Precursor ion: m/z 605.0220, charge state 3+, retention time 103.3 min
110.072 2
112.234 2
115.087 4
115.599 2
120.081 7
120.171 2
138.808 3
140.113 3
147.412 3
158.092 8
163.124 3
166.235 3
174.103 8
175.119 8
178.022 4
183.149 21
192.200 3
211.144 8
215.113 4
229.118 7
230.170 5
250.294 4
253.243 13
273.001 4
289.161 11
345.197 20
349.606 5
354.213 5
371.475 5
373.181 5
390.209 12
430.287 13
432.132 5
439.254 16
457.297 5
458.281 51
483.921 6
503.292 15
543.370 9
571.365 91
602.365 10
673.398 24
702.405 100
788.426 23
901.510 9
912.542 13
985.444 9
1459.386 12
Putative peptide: (+229.16)-DILMPIIDAVLTGGR
Probability: 99%
Alternatives: n/a
Mass error: +3.3 ppm | Matched intensity: 80% | Backbone bonds with an ion: 12 of 14 | From protein: LanC-like protein gcl1 (KIW84_052735, A0A9D4WQT3) | Species: Pisum sativum | Observed mass: 1812.044 Da | Order not shown by the fragments: P5-I6
Ion assignments:
110.072 2 ?
112.234 2 ?
115.087 4 ?
115.599 2 ?
120.081 7 ?
120.171 2 ?
138.808 3 ?
140.113 3 ?
147.412 3 ?
158.092 8 y1-17
163.124 3 ?
166.235 3 ?
174.103 8 ?
175.119 8 y1
178.022 4 ?
183.149 21 internal PI-28
192.200 3 ?
211.144 8 internal PI
215.113 4 y2-17
229.118 7 internal ID
230.170 5 whole tag
250.294 4 ?
253.243 13 ?
273.001 4 ?
289.161 11 y3
345.197 20 b1
349.606 5 ?
354.213 5 ?
371.475 5 ?
373.181 5 y4-17
390.209 12 y4
430.287 13 a2
432.132 5 ?
439.254 16 internal PIID
457.297 5 ?
458.281 51 b2
483.921 6 ?
503.292 15 y5
543.370 9 a3
571.365 91 b3
602.365 10 y6
673.398 24 y7
702.405 100 b4
788.426 23 y8
901.510 9 y9
912.542 13 b6
985.444 9 ?
1459.386 12 ?

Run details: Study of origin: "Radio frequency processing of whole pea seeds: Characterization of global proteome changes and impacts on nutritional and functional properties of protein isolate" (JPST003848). Sample organism: Lathyrus oleraceus subsp. oleraceus. Recorded for this sample: material: seed protein isolate. The digestion used trypsin. Run on Q Exactive.